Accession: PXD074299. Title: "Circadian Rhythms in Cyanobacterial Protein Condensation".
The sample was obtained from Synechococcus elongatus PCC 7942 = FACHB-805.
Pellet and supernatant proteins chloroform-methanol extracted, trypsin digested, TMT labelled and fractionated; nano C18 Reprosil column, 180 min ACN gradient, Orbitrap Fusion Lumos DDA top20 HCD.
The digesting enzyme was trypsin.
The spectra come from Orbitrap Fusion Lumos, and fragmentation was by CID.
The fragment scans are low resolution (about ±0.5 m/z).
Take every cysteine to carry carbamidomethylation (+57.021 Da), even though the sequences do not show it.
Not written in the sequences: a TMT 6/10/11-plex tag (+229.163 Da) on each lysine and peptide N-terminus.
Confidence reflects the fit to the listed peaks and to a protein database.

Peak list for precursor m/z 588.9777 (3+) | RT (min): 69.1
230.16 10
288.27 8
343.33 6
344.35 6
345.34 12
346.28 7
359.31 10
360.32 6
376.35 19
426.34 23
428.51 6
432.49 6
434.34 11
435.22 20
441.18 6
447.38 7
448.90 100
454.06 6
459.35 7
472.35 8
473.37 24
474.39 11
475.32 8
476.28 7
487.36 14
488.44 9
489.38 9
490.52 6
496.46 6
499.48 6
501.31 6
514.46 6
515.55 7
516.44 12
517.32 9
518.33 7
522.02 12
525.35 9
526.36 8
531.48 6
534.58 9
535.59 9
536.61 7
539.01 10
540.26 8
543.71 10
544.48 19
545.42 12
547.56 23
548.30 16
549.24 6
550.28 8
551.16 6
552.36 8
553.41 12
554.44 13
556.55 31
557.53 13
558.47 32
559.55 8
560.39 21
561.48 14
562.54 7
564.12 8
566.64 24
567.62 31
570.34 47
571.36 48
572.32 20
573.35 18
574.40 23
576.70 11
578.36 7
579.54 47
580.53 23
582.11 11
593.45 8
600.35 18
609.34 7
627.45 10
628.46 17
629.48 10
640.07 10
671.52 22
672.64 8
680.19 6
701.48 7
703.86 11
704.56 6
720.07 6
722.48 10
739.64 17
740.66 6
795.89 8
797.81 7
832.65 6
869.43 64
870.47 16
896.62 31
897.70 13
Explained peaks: 288.27 [y2] | 359.31 [y3] | 448.90 [y8^2] | 487.36 [y4] | 593.45 [b3] | 600.35 [y5] | 640.07 [b9^2] | 671.52 [y6] | 672.64 [y6+i] | 703.86 [b10^2] | 722.48 [b4] | 739.64 [b11^2] | 869.43 [b5] | 870.47 [b5+i] | 896.62 [y8] | 897.70 [y8+i]
Best match: SFEEM[Oxidation]PQAIQALR
Conf.: 99%
Chemical formula: C74[13C]4H126N19[15N]O24S
Precursor mass error: +1.9 ppm
Bonds covered: 8 of 12
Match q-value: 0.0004
Precursor neutral mass: 1763.911 Da
Residues the ladder does not order: S1-E3, P6-Q7, L12-R13